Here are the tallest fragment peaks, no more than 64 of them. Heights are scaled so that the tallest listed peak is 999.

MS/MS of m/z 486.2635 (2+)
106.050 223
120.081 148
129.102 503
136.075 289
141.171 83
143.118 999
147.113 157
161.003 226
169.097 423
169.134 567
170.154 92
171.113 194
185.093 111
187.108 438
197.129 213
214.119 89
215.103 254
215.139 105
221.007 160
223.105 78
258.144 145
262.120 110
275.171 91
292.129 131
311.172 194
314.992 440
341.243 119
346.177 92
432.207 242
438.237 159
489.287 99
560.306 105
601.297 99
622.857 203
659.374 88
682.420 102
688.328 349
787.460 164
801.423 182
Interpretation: GIISYYQK [very strong]
Modifications: none
Chemical formula: C46H70N10O13
Theoretical neutral mass: 970.5124 Da
Bond coverage: 6 of 7
Peak annotations: 147.113 (y1); 275.171 (y2); 438.237 (y3); 601.297 (y4); 688.328 (y5); 801.423 (y6); 171.113 (b2); 129.102 (y1-18); 258.144 (y2-17); 143.118 (a2); 136.075 (imm Y)

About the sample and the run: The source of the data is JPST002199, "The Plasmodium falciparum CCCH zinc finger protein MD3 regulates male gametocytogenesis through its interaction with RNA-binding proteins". Experimental condition: organism: Plasmodium falciparum. Protein cleavage by trypsin. The method of fragmentation was HCD.